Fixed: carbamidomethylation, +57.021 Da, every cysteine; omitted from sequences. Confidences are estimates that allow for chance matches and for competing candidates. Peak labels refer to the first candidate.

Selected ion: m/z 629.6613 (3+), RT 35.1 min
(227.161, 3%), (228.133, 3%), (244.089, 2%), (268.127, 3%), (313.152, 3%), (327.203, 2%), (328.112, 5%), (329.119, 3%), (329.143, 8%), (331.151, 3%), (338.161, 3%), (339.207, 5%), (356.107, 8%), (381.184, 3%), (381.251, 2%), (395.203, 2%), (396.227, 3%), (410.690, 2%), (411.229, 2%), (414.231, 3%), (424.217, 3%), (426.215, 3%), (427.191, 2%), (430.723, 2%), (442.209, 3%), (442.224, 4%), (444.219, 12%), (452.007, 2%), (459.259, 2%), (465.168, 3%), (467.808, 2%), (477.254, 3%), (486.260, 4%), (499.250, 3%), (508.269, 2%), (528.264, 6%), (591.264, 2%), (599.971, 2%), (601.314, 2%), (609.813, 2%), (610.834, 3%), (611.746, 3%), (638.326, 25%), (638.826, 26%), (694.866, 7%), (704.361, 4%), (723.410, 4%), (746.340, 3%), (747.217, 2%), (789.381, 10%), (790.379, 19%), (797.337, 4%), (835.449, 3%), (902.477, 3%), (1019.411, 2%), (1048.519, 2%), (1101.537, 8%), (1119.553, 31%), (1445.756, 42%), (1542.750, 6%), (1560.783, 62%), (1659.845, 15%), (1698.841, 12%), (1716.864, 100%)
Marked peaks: 444.219 [y4], 1119.553 [y10], 609.813 [y11^2], 638.326 [y12^2], 694.866 [y13^2], 1445.756 [y14], 1560.783 [y15], 1659.845 [y16], 1716.864 [y17], 228.133 [b3], 327.203 [b4], 442.224 [b5], 499.250 [b6], 426.215 [y4-18], 427.191 [y4-17], 1101.537 [y10-18], 1542.750 [y15-18], 1698.841 [y17-18], 424.217 [b5-18], 414.231 [a5], 329.143 [GVDG internal], 638.826 [y12^2 13C]
Peptide: AVGVDGIGVGGELYRPGDR (99%)
PTMs: none
Formula: C81H131N25O27
Mass error: -1.4 ppm
Matched intensity: 72%
Bond coverage: 9 of 18
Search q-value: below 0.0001
Source protein: 2-dehydro-3-deoxy-6-phosphogalactonate aldolase (CCNA_00825, A0A0H3C6E0)
Location: 167-185
Stretches of unproven order: A1-V2, G10-R15, P16-R19

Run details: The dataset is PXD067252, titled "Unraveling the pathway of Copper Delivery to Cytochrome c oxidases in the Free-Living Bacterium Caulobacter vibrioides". Material from Caulobacter vibrioides NA1000 was analysed. Experimental condition: strain: NA1000; material: whole cells. Proteins were digested with trypsin. Run on timsTOF Pro.